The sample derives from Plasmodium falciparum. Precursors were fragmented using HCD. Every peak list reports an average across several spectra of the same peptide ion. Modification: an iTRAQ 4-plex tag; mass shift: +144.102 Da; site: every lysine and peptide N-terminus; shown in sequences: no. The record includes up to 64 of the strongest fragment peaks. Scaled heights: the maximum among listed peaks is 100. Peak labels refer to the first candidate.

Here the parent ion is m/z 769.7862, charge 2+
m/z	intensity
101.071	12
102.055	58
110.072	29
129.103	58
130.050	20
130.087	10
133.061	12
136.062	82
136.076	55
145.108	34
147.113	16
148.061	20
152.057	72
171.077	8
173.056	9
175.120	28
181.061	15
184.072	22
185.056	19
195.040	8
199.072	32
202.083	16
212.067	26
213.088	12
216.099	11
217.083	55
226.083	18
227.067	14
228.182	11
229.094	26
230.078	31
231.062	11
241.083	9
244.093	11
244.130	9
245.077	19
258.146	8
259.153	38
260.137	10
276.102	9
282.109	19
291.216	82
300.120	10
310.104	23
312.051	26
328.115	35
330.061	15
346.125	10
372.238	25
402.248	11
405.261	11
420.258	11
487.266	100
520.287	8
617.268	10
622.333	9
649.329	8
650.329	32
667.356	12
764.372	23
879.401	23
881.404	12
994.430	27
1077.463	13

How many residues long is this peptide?
11 residues.

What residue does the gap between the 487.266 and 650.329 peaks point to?
Peak-to-peak difference 163.063; matches tyrosine (Y), residue mass 163.063.

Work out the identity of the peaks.
m/z 102.055: immonium E
m/z 130.050: y1-H2O
m/z 136.076: immonium Y
m/z 145.108: intact tag
m/z 148.061: y1
m/z 217.083: y2-H3PO4
m/z 259.153: b1
m/z 346.125: y3-H3PO4
m/z 372.238: b2
m/z 487.266: b3
m/z 622.333: a4
m/z 650.329: b4
m/z 764.372: b5
m/z 879.401: b6
m/z 994.430: b7
m/z 1077.463: b8-H2O

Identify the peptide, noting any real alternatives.
* NIDYNDDTES(ph)E	85%
* NIDYNDDT(ph)ESE	10%

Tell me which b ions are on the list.
b1, b2, b3, b4, b5, b6 and b7.

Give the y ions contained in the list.
y1.